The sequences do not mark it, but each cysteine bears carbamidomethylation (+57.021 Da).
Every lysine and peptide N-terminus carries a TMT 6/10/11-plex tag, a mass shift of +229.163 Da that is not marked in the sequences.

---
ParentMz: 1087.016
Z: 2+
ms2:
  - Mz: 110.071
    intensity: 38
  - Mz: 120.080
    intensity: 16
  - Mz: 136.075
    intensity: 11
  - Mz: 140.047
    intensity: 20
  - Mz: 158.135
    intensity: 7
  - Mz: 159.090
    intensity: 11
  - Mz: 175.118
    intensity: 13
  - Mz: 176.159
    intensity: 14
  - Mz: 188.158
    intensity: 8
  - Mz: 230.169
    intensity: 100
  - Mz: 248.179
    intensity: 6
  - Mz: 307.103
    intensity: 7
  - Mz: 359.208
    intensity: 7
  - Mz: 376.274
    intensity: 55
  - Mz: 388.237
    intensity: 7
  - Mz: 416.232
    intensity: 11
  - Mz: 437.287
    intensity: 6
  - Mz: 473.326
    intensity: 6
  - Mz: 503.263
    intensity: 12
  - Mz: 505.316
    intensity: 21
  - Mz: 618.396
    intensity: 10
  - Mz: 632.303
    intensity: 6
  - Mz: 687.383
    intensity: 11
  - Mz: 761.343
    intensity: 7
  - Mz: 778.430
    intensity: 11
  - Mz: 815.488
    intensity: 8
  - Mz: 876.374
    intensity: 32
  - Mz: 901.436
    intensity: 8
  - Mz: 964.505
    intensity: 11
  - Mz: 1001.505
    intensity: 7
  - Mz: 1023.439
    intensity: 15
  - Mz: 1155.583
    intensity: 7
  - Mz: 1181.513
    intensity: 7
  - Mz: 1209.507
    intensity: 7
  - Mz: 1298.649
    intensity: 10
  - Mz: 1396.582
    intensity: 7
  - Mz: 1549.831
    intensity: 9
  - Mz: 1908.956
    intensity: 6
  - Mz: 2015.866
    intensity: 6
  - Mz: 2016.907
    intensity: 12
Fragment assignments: 230.169 -> cleaved tag | 376.274 -> y1 | 876.374 -> b6 | 505.316 -> y2 | 120.080 -> imm F | 1023.439 -> b7 | 503.263 -> b3 | 159.090 -> imm W | 416.232 -> b2 | 964.505 -> y5 | 778.430 -> y4 | 618.396 -> y3 | 388.237 -> a2 | 761.343 -> b5 | 1209.507 -> b8 | 632.303 -> b4
Potential peptides:
#1 GESEEDFWWCIEK, probability 99%
Formula: C93[13C]8H143N19[15N]2O30S
Monoisotopic mass: 2172.0240 Da
Share of listed intensity explained: 58%
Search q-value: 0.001
Measured neutral mass: 2172.017 Da

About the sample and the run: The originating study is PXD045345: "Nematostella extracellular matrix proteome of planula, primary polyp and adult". Sample source (organism): Nematostella vectensis. Conditions of this sample: material: decellularized mesoglea (extracellular matrix). Protein cleavage by trypsin. Acquisition was done on Q Exactive.